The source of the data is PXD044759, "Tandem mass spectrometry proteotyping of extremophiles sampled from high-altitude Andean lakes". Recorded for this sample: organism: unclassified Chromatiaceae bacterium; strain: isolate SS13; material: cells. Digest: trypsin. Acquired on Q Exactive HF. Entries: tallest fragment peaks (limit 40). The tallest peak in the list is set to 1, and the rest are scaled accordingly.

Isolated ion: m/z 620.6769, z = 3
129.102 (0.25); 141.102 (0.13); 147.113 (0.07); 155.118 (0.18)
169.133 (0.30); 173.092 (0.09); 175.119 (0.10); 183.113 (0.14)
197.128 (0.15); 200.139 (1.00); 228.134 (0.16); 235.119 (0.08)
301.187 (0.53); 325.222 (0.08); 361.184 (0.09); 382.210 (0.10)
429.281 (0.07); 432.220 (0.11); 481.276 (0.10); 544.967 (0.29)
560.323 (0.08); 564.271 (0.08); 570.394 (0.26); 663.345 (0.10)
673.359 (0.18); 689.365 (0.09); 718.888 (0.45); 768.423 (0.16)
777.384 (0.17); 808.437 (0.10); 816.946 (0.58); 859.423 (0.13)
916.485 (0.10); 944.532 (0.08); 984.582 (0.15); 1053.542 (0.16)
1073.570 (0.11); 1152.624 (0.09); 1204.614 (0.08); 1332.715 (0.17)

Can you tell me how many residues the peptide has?
It contains 17 residues.

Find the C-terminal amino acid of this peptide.
Lysine, symbol K.

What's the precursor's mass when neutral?
With 1.00728 as the proton mass, (m/z − 1.00728) × 3 = 1859.009 Da.

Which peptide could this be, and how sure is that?
NIPVGQVVHNIEMKPGK
Confidence: 99%
Runners-up: none

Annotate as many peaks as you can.
129.102 [y1-H2O], 147.113 [y1], 169.133 [PV-CO internal], 197.128 [PV internal], 200.139 [a2], 228.134 [b2], 301.187 [y3], 382.210 [PVGQ internal], 429.281 [y4], 481.276 [b5], 544.967 [y15^3], 560.323 [y5], 689.365 [y6], 718.888 [y13^2], 768.423 [y14^2], 808.437 [y15-NH3^2], 816.946 [y15^2], 916.485 [y8], 944.532 [b9], 1053.542 [y9], 1152.624 [y10]